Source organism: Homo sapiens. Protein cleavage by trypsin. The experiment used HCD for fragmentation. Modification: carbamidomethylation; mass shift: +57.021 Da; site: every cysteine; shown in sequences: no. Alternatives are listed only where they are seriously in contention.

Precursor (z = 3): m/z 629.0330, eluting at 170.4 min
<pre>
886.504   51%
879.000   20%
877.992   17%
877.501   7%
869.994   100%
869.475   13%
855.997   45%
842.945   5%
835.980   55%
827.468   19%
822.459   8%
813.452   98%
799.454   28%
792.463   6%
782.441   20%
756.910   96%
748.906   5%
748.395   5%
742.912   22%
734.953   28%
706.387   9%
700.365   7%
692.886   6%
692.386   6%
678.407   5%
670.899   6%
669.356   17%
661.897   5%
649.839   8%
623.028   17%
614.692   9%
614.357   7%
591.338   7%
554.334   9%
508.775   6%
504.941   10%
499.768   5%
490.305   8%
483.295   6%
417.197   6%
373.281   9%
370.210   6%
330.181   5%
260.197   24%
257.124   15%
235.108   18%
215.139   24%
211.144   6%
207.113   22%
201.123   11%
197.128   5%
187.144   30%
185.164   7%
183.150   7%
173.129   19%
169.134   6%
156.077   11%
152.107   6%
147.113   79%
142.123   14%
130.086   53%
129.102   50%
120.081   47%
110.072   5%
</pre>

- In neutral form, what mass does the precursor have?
  1884.077 Da, calculated as (m/z − 1.00728) × 3.

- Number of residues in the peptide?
  17 residues in total.

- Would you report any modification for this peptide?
  Nope.

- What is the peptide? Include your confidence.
  LTSDLGRAATRLQELLK
Assignment confidence: 0.99
Other contenders: none in contention

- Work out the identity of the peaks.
  y1 (147.113), y2 (260.197), y3 (373.281), y3^2 (187.144), y12^2 (678.407), y13^2 (734.953), y14^2 (792.463), y15^2 (835.980), y16^2 (886.504), y16^3 (591.338), b2 (215.139), b4 (417.197), b13^2 (692.386), b14^2 (756.910), b15^2 (813.452), b16^2 (869.994), y1-H2O (129.102), y1-NH3 (130.086), y15-NH3^2 (827.468), y16-H2O^2 (877.501), y16-NH3^2 (877.992), b2-H2O (197.128), b14-NH3^2 (748.395), prec-H2O^3 (623.028), b13^2 isotope (692.886)